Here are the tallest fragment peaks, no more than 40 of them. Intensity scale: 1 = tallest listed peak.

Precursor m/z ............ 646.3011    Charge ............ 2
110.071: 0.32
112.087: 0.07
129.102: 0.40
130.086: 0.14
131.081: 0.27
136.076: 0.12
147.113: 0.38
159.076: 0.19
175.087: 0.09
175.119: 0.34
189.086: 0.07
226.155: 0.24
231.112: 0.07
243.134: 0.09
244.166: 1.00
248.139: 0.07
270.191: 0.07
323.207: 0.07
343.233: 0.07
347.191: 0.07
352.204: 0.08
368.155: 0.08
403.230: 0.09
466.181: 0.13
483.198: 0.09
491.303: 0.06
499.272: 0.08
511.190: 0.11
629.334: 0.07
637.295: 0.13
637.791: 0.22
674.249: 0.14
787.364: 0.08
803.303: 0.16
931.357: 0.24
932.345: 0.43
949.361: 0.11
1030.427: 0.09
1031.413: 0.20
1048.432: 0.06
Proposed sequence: QFDHYEEVPK
Certainty: more likely than not
Other contenders: none close
Neutral mass: 1290.588 Da
What each peak is:
110.071: 0.32 "immonium H"
112.087: 0.07 "?"
129.102: 0.40 "y1-H2O"
130.086: 0.14 "y1-NH3"
131.081: 0.27 "?"
136.076: 0.12 "immonium Y"
147.113: 0.38 "y1"
159.076: 0.19 "?"
175.087: 0.09 "?"
175.119: 0.34 "?"
189.086: 0.07 "?"
226.155: 0.24 "y2-H2O"
231.112: 0.07 "?"
243.134: 0.09 "?"
244.166: 1.00 "y2"
248.139: 0.07 "a2"
270.191: 0.07 "?"
323.207: 0.07 "?"
343.233: 0.07 "y3"
347.191: 0.07 "?"
352.204: 0.08 "?"
368.155: 0.08 "?"
403.230: 0.09 "?"
466.181: 0.13 "b7-H2O^2"
483.198: 0.09 "?"
491.303: 0.06 "?"
499.272: 0.08 "?"
511.190: 0.11 "b4-NH3"
629.334: 0.07 "?"
637.295: 0.13 "prec-H2O^2"
637.791: 0.22 "prec-NH3^2"
674.249: 0.14 "b5-NH3"
787.364: 0.08 "?"
803.303: 0.16 "b6-NH3"
931.357: 0.24 "b7-H2O"
932.345: 0.43 "b7-NH3"
949.361: 0.11 "b7"
1030.427: 0.09 "b8-H2O"
1031.413: 0.20 "b8-NH3"
1048.432: 0.06 "b8"

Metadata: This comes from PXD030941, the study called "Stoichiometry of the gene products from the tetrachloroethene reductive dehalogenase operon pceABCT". Sample source (organism): Dehalobacter restrictus. The protease here was trypsin. The instrument in this experiment was Orbitrap Exploris 480; ions were fragmented by HCD.